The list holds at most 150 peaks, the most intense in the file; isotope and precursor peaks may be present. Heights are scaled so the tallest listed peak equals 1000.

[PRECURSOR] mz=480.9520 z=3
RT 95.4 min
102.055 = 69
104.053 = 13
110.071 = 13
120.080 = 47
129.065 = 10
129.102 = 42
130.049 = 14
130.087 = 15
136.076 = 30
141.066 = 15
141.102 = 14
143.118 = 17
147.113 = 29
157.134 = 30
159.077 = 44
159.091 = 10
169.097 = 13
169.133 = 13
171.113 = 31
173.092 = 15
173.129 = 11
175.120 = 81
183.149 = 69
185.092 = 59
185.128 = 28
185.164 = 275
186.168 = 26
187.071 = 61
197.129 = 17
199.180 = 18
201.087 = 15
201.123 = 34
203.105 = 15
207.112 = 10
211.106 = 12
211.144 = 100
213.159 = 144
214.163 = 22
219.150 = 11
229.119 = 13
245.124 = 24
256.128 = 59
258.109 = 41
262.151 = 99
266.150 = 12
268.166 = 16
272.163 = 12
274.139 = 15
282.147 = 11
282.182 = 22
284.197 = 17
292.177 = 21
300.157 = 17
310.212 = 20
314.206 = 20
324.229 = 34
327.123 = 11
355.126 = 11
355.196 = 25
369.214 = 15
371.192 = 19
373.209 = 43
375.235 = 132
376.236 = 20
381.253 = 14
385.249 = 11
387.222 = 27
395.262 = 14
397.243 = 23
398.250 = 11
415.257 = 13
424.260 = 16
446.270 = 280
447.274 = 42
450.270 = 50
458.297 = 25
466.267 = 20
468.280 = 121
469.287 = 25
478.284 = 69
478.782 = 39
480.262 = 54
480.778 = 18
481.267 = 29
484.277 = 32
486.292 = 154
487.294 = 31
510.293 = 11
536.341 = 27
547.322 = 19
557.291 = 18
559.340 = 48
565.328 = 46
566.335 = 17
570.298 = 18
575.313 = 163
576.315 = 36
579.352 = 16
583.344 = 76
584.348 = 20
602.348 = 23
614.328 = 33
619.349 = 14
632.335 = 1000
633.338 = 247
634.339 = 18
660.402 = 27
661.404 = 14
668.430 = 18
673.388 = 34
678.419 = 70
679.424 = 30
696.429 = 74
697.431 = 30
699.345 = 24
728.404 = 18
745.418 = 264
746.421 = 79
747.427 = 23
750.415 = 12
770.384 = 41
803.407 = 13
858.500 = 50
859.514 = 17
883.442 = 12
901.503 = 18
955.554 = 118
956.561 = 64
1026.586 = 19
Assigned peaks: 175.12 -> y1 +R, 262.15 -> y2 +S, 375.24 -> y3 +I, 446.27 -> y4 +A, 575.31 -> y5 +E, 632.34 -> y6 +G, 745.42 -> y7 +I, 373.21 -> y7 2+, 858.50 -> y8 +L, 955.55 -> y9 +P, 478.28 -> y9 2+, 1026.59 -> y10 +A, 213.16 -> b2 +IV, 314.21 -> b3 +T, 415.26 -> b4 +T, 486.29 -> b5 +A, 583.34 -> b6 +P, 696.43 -> b7 +L, 245.12 -> y2-NH3, 614.33 -> y6-H2O, 397.24 -> b4-H2O, 468.28 -> b5-H2O, 565.33 -> b6-H2O, 678.42 -> b7-H2O, 185.16 -> a2, 458.30 -> a5, 668.43 -> a7, 141.10 -> AP-CO internal, 143.12 -> IG-CO internal, 157.13 -> AI-CO internal, 159.08 -> GE-CO internal, 169.10 -> AP internal, 171.11 -> IG internal, 173.09 -> TA internal, 173.13 -> VT-CO internal, 183.15 -> PL-CO internal, 185.13 -> AI internal, 187.07 -> GE internal, 201.09 -> EA internal, 201.12 -> VT internal, 211.14 -> PL internal, 256.13 -> TTA-H2O internal, 258.11 -> GEA internal, 274.14 -> TTA internal, 282.18 -> APL internal, 284.20 -> LIG internal, 300.16 -> IGE internal, 324.23 -> PLI internal, 371.19 -> TTAP internal, 395.26 -> APLI internal, 510.29 -> PLIGE internal, 102.06 -> E immonium, 186.17 -> a2 iso1, 214.16 -> b2 iso1, 376.24 -> y3 iso1, 398.25 -> b4-H2O iso1, 447.27 -> y4 iso1, 469.29 -> b5-H2O iso1, 478.78 -> y9 2+ iso1, 487.29 -> b5 iso1, 566.34 -> b6-H2O iso1, 576.32 -> y5 iso1, 584.35 -> b6 iso1, 633.34 -> y6 iso1, 634.34 -> y6 iso2, 679.42 -> b7-H2O iso1, 697.43 -> b7 iso1, 746.42 -> y7 iso1, 747.43 -> y7 iso2, 956.56 -> y9 iso1
Possible identities:
1) IVTTAPLIGEAISR, 99%
Mods: none; Elemental formula: C64H113N17O20; Precursor mass error: -0.4 ppm; Cleavages seen: 12 of 13; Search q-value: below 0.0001; Measured neutral mass: 1439.834 Da

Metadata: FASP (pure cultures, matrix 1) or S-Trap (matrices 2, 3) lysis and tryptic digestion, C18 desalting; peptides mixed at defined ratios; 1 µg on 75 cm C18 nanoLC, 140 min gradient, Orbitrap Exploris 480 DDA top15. Proteolysis: trypsin. The peptide ions were fragmented by HCD; the mass spectrometer was Orbitrap Exploris 480.